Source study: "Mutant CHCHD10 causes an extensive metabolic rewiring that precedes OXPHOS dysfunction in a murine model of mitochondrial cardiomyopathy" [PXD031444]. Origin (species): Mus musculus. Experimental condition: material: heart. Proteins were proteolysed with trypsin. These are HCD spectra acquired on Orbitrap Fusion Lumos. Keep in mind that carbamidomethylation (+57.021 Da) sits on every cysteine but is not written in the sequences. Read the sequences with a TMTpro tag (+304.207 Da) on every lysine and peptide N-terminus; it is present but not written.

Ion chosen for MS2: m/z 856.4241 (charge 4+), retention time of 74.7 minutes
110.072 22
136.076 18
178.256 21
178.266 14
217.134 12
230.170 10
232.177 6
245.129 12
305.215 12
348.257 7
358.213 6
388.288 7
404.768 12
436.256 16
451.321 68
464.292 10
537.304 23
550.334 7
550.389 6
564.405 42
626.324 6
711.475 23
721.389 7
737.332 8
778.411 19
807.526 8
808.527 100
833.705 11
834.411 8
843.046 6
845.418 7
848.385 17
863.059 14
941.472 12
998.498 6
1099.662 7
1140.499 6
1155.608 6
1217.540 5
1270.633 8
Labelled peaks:
* 808.527 = y4
* 451.321 = y1
* 564.405 = y2
* 711.475 = y3
* 537.304 = b2
* 110.072 = imm H
* 778.411 = b5
* 136.076 = imm Y
* 436.256 = b1
* 305.215 = intact tag
* 245.129 = int. PF
* 217.134 = int. PF-CO
* 941.472 = b6
* 404.768 = y4++
* 1270.633 = b9
* 1099.662 = y7
* 721.389 = b4
* 550.334 = y7++
* 1155.608 = b8
* 358.213 = int. PFI
Best candidate: MTPSGYTLDQCIQTGVDNPGHPFIK with a calcium ion in place of two protons (+37.947 Da); the site is not settled
Confidence in the match: 0.90
Close rivals: none